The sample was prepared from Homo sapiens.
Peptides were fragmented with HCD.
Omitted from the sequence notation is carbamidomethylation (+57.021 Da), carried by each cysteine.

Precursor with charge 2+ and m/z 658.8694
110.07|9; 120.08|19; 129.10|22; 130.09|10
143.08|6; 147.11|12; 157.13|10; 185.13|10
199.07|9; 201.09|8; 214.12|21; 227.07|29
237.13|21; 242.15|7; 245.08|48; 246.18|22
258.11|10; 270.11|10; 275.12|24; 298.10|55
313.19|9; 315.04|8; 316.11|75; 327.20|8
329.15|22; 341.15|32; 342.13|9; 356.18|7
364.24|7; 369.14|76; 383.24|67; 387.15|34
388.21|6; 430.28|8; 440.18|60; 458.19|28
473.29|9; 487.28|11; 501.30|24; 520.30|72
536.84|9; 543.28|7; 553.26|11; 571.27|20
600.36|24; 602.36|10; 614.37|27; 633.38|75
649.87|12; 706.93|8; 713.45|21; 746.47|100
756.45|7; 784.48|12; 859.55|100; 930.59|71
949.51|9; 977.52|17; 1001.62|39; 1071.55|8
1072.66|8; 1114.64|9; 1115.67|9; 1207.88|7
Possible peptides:
1. EDAAALIIHHVK | very strong
Modified residues: none | Theoretical neutral mass: 1315.7248 Da | Precursor error: -0.4 ppm | Bond coverage: 10 of 11 | Protein match: Paired amphipathic helix protein Sin3a (SIN3A, Q96ST3) | Protein positions: 788-799 | Observed mass: 1315.724 Da
Peaks accounted for: imm H (110.07) | y1-H2O+ (129.10) | y1-NH3+ (130.09) | int AA (143.08) | y1+ (147.11) | int AL-CO (157.13) | int AL (185.13) | int AAA (214.12) | b2-H2O+ (227.07) | int HV (237.13) | b2+ (245.08) | y2+ (246.18) | int DAA (258.11) | int HH (275.12) | b3-H2O+ (298.10) | b3+ (316.11) | int AAAL (327.20) | int DAAA (329.15) | b4-H2O+ (369.14) | y3+ (383.24) | b4+ (387.15) | int IHH (388.21) | y7++ (430.28) | b5-H2O+ (440.18) | b5+ (458.19) | int IHHV (487.28) | y4+ (520.30) | b6-H2O+ (553.26) | b6+ (571.27) | y5+ (633.38) | y6+ (746.47) | y7+ (859.55) | y8+ (930.59) | y9+ (1001.62) | b10+ (1071.55) | y10+ (1072.66)